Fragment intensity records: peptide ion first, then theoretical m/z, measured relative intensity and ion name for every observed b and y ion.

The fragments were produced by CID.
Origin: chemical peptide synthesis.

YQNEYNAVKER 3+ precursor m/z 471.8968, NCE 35
292.129: 12 "b2"
432.257: 2 "y3"
440.238: 6 "y7^2+"
504.759: 4 "y8^2+"
561.781: 100 "y9^2+"
625.810: 5 "y10^2+"

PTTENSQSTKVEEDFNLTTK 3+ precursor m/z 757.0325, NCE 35
248.160: 3 "y2"
300.155: 1 "b3"
349.208: 7 "y3"
362.205: 3 "y6^2+"
429.198: 4 "b4"
462.292: 3 "y4"
484.240: 3 "y8^2+"
543.241: 5 "b5"
576.335: 9 "y5"
587.291: 11 "b11^2+"
598.296: 3 "y10^2+"
630.273: 5 "b6"
651.812: 9 "b12^2+"
662.343: 6 "y11^2+"
712.867: 11 "y12^2+"
716.334: 18 "b13^2+"
723.404: 20 "y6"
773.847: 7 "b14^2+"
820.412: 8 "y14^2+"
838.430: 17 "y7"
845.364: 5 "b8"
847.381: 3 "b15^2+"
863.928: 5 "y15^2+"
904.403: 4 "b16^2+"
920.950: 25 "y16^2+"
946.411: 19 "b9"
960.945: 9 "b17^2+"
967.473: 23 "y8"
985.471: 12 "y17^2+"
1011.469: 5 "b18^2+"
1035.995: 100 "y18^2+"
1061.992: 3 "b19^2+"
1074.506: 5 "b10"
1086.519: 40 "y19^2+"
1096.516: 24 "y9"
1195.584: 15 "y10"
1302.617: 2 "b12"
1323.679: 2 "y11"

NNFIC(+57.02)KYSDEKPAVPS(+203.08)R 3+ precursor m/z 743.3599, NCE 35
229.093: 4 "b2"
376.162: 16 "b3"
415.224: 7 "y6^2+"
470.721: 1 "b7^2+"
479.272: 5 "y7^2+"
489.246: 3 "b4"
514.237: 2 "b8^2+"
543.793: 17 "y8^2+"
562.283: 19 "y3"
571.750: 2 "b9^2+"
601.307: 1 "y9^2+"
636.272: 5 "b10^2+"
644.823: 6 "y10^2+"
649.276: 3 "b5"
661.352: 7 "y4"
700.319: 9 "b11^2+"
726.354: 10 "y11^2+"
732.389: 17 "y5"
777.371: 1 "b6"
790.402: 2 "y12^2+"
829.441: 100 "y6"
833.898: 3 "b14^2+"
870.417: 16 "y13^2+"
926.959: 9 "y14^2+"
940.435: 4 "b7"
957.536: 2 "y7"
1000.493: 14 "y15^2+"
1027.467: 3 "b8"
1086.579: 2 "y8"
1142.494: 24 "b9"
1271.536: 15 "b10"
1399.631: 6 "b11"
1666.789: 1 "b14"

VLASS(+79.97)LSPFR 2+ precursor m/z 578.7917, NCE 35
175.119: 5 "y1"
213.160: 30 "b2"
284.197: 14 "b3"
310.182: 1 "y5^2+"
322.187: 3 "y2"
371.229: 5 "b4"
393.681: 4 "y6^2+"
419.240: 60 "y3"
437.197: 3 "y7^2+"
472.716: 30 "y8^2+"
506.272: 54 "y4"
529.258: 73 "y9^2+"
538.227: 100 "b5"
619.356: 10 "y5"
651.311: 5 "b6"
738.343: 9 "b7"
786.355: 9 "y6"
835.396: 1 "b8"
873.387: 20 "y7"
944.424: 62 "y8"
982.465: 3 "b9"
1057.508: 2 "y9"

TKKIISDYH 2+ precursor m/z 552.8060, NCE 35
156.077: 3 "y1"
230.150: 20 "b2"
319.140: 50 "y2"
358.245: 7 "b3"
393.740: 1 "b7^2+"
434.167: 2 "y3"
438.235: 8 "y7^2+"
471.329: 20 "b4"
475.271: 5 "b8^2+"
502.282: 7 "y8^2+"
521.199: 100 "y4"
584.413: 17 "b5"
634.283: 32 "y5"
671.445: 5 "b6"
747.367: 38 "y6"
786.472: 76 "b7"
875.462: 56 "y7"
949.535: 18 "b8"

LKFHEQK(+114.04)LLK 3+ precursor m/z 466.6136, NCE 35
147.113: 2 "y1"
242.186: 4 "b2"
260.197: 2 "y2"
328.182: 2 "b5^2+"
373.281: 3 "y3"
389.255: 1 "b3"
392.211: 2 "b6^2+"
436.764: 1 "y6^2+"
505.293: 8 "y7^2+"
513.280: 4 "b7^2+"
526.314: 5 "b4"
569.822: 9 "b8^2+"
578.827: 100 "y8^2+"
615.419: 4 "y4"
626.364: 12 "b9^2+"
642.875: 27 "y9^2+"
655.356: 1 "b5"
743.477: 3 "y5"
872.520: 5 "y6"

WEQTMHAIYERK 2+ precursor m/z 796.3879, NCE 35
303.214: 14 "y2"
316.129: 9 "b2"
432.257: 7 "y3"
442.690: 1 "b7^2+"
444.188: 9 "b3"
458.754: 3 "y7^2+"
499.232: 3 "b8^2+"
524.274: 2 "y8^2+"
545.235: 6 "b4"
574.798: 14 "y9^2+"
580.763: 7 "b9^2+"
595.320: 60 "y4"
638.827: 45 "y10^2+"
676.276: 7 "b5"
703.348: 21 "y11^2+"
708.404: 38 "y5"
723.335: 69 "b11^2+"
779.441: 100 "y6"
813.335: 20 "b6"
884.372: 32 "b7"
916.500: 100 "y7"
997.456: 51 "b8"
1047.540: 30 "y8"
1148.588: 42 "y9"
1160.519: 10 "b9"
1276.647: 15 "y10"
1289.562: 23 "b10"
1405.689: 1 "y11"
1445.663: 2 "b11"

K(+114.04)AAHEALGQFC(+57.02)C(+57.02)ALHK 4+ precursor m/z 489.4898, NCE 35
147.113: 5 "y1"
174.764: 2 "b4^3+"
199.132: 1 "y3^2+"
234.650: 2 "y4^2+"
261.643: 12 "b4^2+"
263.456: 2 "y6^3+"
279.152: 1 "b7^3+"
284.172: 8 "y2"
298.159: 10 "b8^3+"
312.479: 4 "y7^3+"
314.182: 6 "b2"
326.164: 18 "b5^2+"
340.846: 4 "b9^3+"
355.165: 2 "y8^3+"
361.683: 29 "b6^2+"
374.172: 4 "y9^3+"
385.219: 7 "b3"
389.868: 16 "b10^3+"
394.681: 12 "y6^2+"
397.256: 9 "y3"
411.867: 17 "y10^3+"
418.225: 22 "b7^2+"
435.546: 7 "y11^3+"
443.212: 6 "b11^3+"
446.735: 12 "b8^2+"
468.293: 43 "y4"
478.560: 100 "y12^3+"
496.555: 3 "b12^3+"
510.765: 54 "b9^2+"
520.234: 9 "b13^3+"
522.278: 17 "b4"
524.247: 14 "y13^3+"
532.244: 9 "y8^2+"
547.926: 19 "y14^3+"
557.929: 4 "b14^3+"
560.755: 78 "y9^2+"
571.605: 26 "y15^3+"
584.299: 30 "b10^2+"
603.615: 29 "b15^3+"
617.297: 65 "y10^2+"
628.324: 39 "y5"
651.321: 5 "b5"
652.816: 42 "y11^2+"
664.314: 4 "b11^2+"
717.337: 44 "y12^2+"
722.358: 7 "b6"
744.330: 2 "b12^2+"
779.848: 9 "b13^2+"
785.866: 3 "y13^2+"
788.354: 16 "y6"
821.385: 3 "y14^2+"
835.442: 3 "b7"
836.390: 5 "b14^2+"
856.903: 8 "y15^2+"
892.464: 2 "b8"
935.423: 7 "y7"

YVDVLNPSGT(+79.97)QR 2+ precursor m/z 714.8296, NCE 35
263.139: 9 "b2"
303.178: 8 "y2"
378.166: 23 "b3"
420.174: 1 "y7^2+"
476.716: 4 "y8^2+"
477.234: 21 "b4"
484.192: 5 "y3"
526.250: 6 "y9^2+"
541.213: 6 "y4"
583.764: 17 "y10^2+"
590.318: 39 "b5"
628.245: 23 "y5"
633.298: 2 "y11^2+"
704.361: 47 "b6"
725.298: 100 "y6"
801.414: 3 "b7"
839.341: 71 "y7"
888.446: 3 "b8"
945.468: 3 "b9"
952.425: 38 "y8"
1051.493: 10 "y9"
1126.482: 2 "b10"
1166.520: 15 "y10"
1254.540: 3 "b11"

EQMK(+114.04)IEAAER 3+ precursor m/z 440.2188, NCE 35
175.119: 12 "y1"
188.103: 2 "y3^2+"
223.622: 13 "y4^2+"
258.108: 3 "b2"
288.143: 16 "y5^2+"
304.162: 25 "y2"
316.147: 3 "b4^2+"
344.685: 41 "y6^2+"
372.689: 42 "b5^2+"
375.199: 71 "y3"
389.149: 5 "b3"
446.236: 100 "y4"
465.754: 16 "y7^2+"
472.729: 16 "b7^2+"
508.247: 2 "b8^2+"
531.274: 21 "y8^2+"
572.769: 2 "b9^2+"
575.278: 89 "y5"
595.303: 3 "y9^2+"
631.287: 5 "b4"
688.362: 8 "y6"
744.371: 4 "b5"

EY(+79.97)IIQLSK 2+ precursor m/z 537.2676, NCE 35
234.145: 41 "y2"
347.229: 65 "y3"
373.080: 3 "b2"
475.287: 100 "y4"
486.164: 3 "b3"
588.372: 37 "y5"
599.248: 4 "b4"
701.456: 12 "y6"
727.306: 2 "b5"
840.390: 2 "b6"
927.422: 1 "b7"

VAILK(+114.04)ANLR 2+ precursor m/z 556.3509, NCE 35
171.113: 3 "b2"
175.119: 9 "y1"
284.197: 19 "b3"
288.203: 7 "y2"
355.732: 3 "b6^2+"
358.214: 5 "y5^2+"
397.281: 8 "b4"
402.246: 27 "y3"
414.756: 34 "y6^2+"
469.295: 5 "b8^2+"
471.298: 100 "y7^2+"
473.283: 49 "y4"
506.817: 10 "y8^2+"
639.419: 24 "b5"
710.456: 16 "b6"
715.421: 51 "y5"
824.499: 5 "b7"
828.505: 37 "y6"
937.583: 13 "b8"
941.589: 9 "y7"